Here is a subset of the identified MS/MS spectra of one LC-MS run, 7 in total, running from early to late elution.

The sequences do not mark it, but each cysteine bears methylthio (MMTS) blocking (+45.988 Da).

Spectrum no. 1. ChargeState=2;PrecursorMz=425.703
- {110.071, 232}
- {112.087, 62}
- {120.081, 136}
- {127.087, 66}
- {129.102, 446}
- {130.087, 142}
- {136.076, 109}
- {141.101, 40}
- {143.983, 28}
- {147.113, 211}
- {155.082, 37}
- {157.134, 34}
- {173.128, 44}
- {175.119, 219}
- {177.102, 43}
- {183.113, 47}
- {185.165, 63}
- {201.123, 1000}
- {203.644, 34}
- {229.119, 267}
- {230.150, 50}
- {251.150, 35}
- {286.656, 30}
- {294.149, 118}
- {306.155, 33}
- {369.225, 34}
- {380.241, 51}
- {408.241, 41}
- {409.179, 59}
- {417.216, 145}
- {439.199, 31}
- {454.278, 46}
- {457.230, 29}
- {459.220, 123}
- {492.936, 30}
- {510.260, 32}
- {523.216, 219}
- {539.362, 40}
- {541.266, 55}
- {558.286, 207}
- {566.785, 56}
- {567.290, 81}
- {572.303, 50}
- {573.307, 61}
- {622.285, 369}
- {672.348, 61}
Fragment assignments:
- 147.11: y1 +K
- 294.15: y2 +M[Oxidation]
- 409.18: y3 +D
- 523.22: y4 +N
- 622.29: y5 +V
- 229.12: b2 +DL
- 129.10: y1-H2O
- 130.09: y1-NH3
- 230.15: y2-CH4SO
- 459.22: y4-CH4SO
- 558.29: y5-CH4SO
- 201.12: a2
Best match: DLVNDM[Oxidation]K (confidence 0.99)

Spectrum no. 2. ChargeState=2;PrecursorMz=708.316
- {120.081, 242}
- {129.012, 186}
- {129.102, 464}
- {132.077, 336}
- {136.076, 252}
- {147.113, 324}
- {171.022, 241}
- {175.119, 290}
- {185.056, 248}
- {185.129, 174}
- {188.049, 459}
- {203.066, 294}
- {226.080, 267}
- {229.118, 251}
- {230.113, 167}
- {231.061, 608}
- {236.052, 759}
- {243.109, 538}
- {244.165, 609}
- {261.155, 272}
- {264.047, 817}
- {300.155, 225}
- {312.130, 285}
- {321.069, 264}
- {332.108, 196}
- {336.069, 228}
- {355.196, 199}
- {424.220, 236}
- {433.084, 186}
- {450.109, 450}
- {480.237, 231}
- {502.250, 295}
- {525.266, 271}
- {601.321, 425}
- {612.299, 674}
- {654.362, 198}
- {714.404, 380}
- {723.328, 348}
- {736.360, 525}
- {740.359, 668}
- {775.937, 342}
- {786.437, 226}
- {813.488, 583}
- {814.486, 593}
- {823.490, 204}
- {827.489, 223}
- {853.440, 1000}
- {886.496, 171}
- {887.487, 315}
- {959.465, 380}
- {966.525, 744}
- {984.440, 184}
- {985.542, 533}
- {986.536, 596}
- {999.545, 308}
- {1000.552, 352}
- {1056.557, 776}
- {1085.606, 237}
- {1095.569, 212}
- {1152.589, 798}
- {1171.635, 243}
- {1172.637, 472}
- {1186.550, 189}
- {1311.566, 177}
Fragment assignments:
- 147.11: y1 +K
- 261.16: y2 +N
- 424.22: y3 +Y
- 525.27: y4 +T
- 612.30: y5 +S
- 740.36: y6 +Q
- 853.44: y7 +L
- 966.53: y8 +L
- 1095.57: y9 +E
- 1152.59: y10 +G
- 264.05: b2 +NC
- 321.07: b3 +G
- 450.11: b4 +E
- 129.10: y1-H2O
- 723.33: y6-NH3
- 433.08: b4-NH3
- 236.05: a2
- 300.16: int(GEL)
- 336.07: int(CGE)
- 136.08: Imm-Y
Best match: NCGELLQSTYNK (confidence 0.99)

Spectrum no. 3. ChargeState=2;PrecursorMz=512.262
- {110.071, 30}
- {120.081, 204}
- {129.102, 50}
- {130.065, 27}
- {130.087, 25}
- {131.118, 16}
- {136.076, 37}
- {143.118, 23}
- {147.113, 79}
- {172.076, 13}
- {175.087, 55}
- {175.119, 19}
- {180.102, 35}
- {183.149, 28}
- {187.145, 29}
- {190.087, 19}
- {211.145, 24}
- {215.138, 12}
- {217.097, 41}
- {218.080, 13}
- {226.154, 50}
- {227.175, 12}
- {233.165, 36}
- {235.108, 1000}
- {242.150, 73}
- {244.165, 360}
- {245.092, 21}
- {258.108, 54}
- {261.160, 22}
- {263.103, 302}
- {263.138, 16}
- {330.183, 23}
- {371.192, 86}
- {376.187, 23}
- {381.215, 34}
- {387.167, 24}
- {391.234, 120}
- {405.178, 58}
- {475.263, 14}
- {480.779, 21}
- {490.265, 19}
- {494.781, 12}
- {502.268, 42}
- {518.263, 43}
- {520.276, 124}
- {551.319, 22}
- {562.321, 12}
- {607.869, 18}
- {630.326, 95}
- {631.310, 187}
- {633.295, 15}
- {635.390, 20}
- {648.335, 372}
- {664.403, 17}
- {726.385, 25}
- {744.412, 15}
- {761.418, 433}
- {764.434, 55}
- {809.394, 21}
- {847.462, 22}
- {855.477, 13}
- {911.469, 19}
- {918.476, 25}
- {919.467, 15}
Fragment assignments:
- 147.11: y1 +K
- 244.17: y2 +P
- 391.23: y3 +F
- 520.28: y4 +E
- 648.34: y5 +Q
- 761.42: y6 +I
- 381.22: y6(2+)
- 263.10: b2 +DF
- 376.19: b3 +I
- 129.10: y1-H2O
- 130.09: y1-NH3
- 226.15: y2-H2O
- 502.27: y4-H2O
- 630.33: y5-H2O
- 631.31: y5-NH3
- 245.09: b2-H2O
- 235.11: a2
- 233.17: int(FI-CO)
- 242.15: int(IQ)
- 258.11: int(QE)
- 261.16: int(FI)
- 371.19: int(IQE)
- 387.17: int(QEF-H2O)
- 405.18: int(QEF)
- 518.26: int(FIQE)
- 120.08: Imm-F
Best match: DFIQEFPK (confidence 0.99)

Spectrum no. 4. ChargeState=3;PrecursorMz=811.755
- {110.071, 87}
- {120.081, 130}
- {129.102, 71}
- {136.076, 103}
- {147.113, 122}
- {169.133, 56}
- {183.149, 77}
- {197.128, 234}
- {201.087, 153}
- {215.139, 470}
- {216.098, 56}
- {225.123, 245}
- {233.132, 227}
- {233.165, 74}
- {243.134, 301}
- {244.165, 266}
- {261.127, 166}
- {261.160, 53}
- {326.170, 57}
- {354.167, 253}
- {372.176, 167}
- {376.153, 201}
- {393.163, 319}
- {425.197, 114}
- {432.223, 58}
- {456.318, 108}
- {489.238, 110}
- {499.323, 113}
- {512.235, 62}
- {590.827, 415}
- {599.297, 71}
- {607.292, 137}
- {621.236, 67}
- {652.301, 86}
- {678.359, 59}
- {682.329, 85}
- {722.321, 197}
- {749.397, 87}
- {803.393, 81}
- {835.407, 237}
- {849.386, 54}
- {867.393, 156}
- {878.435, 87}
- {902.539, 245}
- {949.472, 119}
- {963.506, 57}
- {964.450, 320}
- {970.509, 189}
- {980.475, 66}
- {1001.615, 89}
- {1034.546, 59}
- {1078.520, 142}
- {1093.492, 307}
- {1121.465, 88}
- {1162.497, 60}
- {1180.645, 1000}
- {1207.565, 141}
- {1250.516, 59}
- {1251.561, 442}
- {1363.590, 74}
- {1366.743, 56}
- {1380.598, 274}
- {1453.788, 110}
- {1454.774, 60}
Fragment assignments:
- 147.11: y1 +K
- 499.32: y5
- 970.51: y9
- 1180.65: y11 +PI
- 590.83: y11(2+)
- 1366.74: y13 +SV
- 1453.79: y14 +S
- 261.13: b2 +M[Oxidation]L
- 376.15: b3 +D
- 489.24: b4 +L
- 652.30: b5 +Y
- 867.39: b7 +SQ
- 980.48: b8 +I
- 129.10: y1-H2O
- 197.13: b2-CH4SO
- 803.39: b7-CH4SO
- 849.39: b7-H2O
- 233.13: a2
- 682.33: int(PIGYNH)
- 110.07: Imm-H
- 136.08: Imm-Y
Best match: M[Oxidation]LDLYSQISSVPIGYNHPALAK (confidence 0.99)
Further peaks fit a co-eluting peptide: ELEASEELDTICPK, 2+, precursor 811.87. Ions: b2 243.13, y2 244.17, b3 372.18, y3 393.16, y5 607.29, y6 722.32, y7 835.41, y8 964.45, y9 1093.49, y11 1251.56, y12 1380.60

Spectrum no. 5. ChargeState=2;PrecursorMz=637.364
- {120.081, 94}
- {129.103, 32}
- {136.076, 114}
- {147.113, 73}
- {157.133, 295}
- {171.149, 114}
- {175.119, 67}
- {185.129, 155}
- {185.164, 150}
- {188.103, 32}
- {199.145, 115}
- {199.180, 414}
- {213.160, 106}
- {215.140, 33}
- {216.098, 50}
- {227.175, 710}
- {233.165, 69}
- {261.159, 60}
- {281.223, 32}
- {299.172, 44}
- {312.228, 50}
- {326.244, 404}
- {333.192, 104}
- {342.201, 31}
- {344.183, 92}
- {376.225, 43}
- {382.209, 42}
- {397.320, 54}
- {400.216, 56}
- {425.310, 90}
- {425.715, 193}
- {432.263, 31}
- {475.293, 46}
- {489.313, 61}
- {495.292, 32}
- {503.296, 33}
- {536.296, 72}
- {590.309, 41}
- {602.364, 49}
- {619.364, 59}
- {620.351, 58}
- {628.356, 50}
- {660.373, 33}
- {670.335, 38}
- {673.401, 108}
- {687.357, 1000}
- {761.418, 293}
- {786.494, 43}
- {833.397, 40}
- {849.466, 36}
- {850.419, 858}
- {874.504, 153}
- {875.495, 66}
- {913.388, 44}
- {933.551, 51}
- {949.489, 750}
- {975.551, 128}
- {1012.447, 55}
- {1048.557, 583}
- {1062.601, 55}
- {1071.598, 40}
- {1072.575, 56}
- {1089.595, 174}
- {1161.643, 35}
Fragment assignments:
- 147.11: y1 +K
- 333.19: y2 +W
- 432.26: y3 +V
- 660.37: y5 +DL
- 761.42: y6 +T
- 874.50: y7 +I
- 975.55: y8 +T
- 1089.60: y9 +N
- 185.13: b2 +AL
- 299.17: b3 +N
- 400.22: b4 +T
- 129.10: y1-H2O
- 1072.58: y9-NH3
- 536.30: y9-H2O(2+)
- 382.21: b4-H2O
- 495.29: b5-H2O
- 157.13: a2
- 628.36: precursor-H2O(2+)
Best match: ALNTITDLVWK (confidence 0.99)

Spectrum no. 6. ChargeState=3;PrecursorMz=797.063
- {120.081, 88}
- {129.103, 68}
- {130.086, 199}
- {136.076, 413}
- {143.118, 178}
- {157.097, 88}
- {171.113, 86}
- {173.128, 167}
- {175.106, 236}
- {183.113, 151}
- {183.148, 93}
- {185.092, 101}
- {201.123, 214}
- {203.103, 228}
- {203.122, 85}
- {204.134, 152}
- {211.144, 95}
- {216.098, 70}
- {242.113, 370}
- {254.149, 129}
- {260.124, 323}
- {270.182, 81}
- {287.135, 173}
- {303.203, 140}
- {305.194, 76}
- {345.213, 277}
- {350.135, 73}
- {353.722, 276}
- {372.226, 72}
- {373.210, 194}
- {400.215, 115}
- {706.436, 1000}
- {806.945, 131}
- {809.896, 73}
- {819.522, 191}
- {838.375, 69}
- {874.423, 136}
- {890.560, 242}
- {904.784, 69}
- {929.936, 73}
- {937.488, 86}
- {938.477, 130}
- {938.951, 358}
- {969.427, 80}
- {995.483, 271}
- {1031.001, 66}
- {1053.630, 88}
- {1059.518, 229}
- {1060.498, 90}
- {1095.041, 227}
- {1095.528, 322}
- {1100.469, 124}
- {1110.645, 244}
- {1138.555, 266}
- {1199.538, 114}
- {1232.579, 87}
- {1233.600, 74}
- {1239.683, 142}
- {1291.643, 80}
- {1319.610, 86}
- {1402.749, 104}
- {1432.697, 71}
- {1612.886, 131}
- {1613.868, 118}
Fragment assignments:
- 204.13: y2 +GK
- 303.20: y3 +V
- 838.38: y8
- 1095.53: y11 +GTV
- 1232.58: y12 +H
- 1319.61: y13 +S
- 1432.70: y14 +L
- 809.90: y16(2+) +SV
- 874.42: y17(2+) +E
- 938.95: y18(2+) +E
- 995.48: y19(2+) +I
- 1031.00: y20(2+) +A
- 1059.52: y21(2+) +G
- 1095.04: y22(2+) +A
- 1138.56: y23(2+) +S
- 201.12: b2 +IS
- 400.22: b5 +AGA
- 129.10: y1-H2O
- 130.09: y1-NH3
- 929.94: y18-H2O(2+)
- 183.11: b2-H2O
- 254.15: b3-H2O
- 173.13: a2
- 372.23: a5
- 216.10: int(SAG)
- 270.18: int(AVV)
- 287.14: int(SAGA)
Best match: ISAGAIEESVLSHGTVTDCAVVGK (confidence 0.99)

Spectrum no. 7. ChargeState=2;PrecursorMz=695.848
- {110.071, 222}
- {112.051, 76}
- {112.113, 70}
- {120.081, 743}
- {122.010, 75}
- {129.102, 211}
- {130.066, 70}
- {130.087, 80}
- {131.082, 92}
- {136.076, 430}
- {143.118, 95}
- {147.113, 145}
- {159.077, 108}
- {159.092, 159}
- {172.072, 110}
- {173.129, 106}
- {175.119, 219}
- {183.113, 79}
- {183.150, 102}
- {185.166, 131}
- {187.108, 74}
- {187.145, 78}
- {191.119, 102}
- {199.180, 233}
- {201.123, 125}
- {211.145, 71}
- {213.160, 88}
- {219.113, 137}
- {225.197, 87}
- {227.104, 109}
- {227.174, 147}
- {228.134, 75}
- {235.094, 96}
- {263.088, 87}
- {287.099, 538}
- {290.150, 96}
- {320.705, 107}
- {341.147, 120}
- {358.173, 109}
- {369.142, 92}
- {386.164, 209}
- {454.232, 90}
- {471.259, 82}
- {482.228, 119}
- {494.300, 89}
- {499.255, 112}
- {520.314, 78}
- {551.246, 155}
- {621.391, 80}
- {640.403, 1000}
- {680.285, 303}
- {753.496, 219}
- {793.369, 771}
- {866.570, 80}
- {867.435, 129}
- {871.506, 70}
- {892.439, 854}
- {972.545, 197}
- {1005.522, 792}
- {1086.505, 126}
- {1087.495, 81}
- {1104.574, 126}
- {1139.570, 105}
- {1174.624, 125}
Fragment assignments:
- 175.12: y1 +R
- 551.25: y4 +CNL
- 680.29: y5 +E
- 793.37: y6 +I
- 892.44: y7 +V
- 1005.52: y8 +L
- 172.07: b2 +GN
- 287.10: b3 +D
- 386.16: b4 +V
- 499.26: b5 +L
- 369.14: b4-NH3
- 482.23: b5-NH3
- 358.17: a4
- 471.26: a5
Best match: GNDVLVIECNLR (confidence 0.99)

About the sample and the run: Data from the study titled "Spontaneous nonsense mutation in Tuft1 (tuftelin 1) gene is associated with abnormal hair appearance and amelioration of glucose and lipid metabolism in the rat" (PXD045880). The sample was taken from Rattus norvegicus. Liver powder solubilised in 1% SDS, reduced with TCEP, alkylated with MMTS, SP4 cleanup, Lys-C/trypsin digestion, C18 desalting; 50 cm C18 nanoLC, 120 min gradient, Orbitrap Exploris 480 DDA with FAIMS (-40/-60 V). Recorded for this sample: strain: BXH6 recombinant inbred; material: liver; genotype: wild type. Proteins were digested with trypsin. Acquisition details: instrument Orbitrap Exploris 480, fragmentation HCD.